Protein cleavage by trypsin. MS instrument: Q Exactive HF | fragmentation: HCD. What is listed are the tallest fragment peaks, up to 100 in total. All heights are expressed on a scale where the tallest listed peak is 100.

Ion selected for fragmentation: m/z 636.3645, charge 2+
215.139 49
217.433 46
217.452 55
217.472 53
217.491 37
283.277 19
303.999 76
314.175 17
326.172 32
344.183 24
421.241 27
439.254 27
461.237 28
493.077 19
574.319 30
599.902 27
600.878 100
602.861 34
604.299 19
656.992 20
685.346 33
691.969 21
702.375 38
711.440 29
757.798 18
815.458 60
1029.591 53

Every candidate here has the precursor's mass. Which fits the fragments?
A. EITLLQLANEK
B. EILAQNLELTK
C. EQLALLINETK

Option A, EITLLQLANEK. Totals of matched b and y ions: 6 for A, 1 for B and 0 for C.

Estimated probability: 0.99
Peaks accounted for: 215.139 a(2), 326.172 b(3)-H2O, 344.183 b(3), 439.254 b(4)-H2O, 461.237 y(4), 574.319 y(5), 685.346 y(6)-NH3, 702.375 y(6), 815.458 y(7), 1029.591 y(9)